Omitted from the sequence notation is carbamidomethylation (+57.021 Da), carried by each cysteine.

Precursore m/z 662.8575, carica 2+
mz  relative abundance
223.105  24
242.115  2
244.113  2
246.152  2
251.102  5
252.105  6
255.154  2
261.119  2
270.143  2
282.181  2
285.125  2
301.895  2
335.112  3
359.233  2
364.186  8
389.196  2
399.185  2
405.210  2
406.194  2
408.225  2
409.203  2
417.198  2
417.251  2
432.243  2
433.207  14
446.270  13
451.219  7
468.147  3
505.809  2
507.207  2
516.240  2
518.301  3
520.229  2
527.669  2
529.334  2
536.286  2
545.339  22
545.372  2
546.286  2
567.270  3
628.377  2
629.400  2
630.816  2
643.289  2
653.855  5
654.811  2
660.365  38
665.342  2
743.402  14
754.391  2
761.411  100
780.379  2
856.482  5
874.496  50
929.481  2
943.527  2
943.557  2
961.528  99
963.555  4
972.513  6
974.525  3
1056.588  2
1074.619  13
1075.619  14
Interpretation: SYLSITDVSLAR (99%)
Mods: none | Elemental formula: C58H97N15O20 | Calculated mass: 1323.7034 Da | Precursor mass error: -2.3 ppm | Precursor neutral mass: 1323.700 Da | Order not fixed by the main ion series: S1-Y2, S9-L10, A11-R12
Marked peaks:
y2	246.152
y4	446.270
y5	545.339
y6	660.365
y7	761.411
y8	874.496
y9	961.528
y10	1074.619
b2	251.102
b3	364.186
b4	451.219
b6	665.342
b7	780.379
y7-H2O	743.402
y8-H2O	856.482
y9-H2O	943.527
b4-H2O	433.207
b5-H2O	546.286
a2	223.105
p-H2O++	653.855
int. SITD	417.198
y10 isotope	1075.619

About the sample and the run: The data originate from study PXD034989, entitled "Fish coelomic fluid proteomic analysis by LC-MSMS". Digest: trypsin. MS/MS acquired on timsTOF Pro.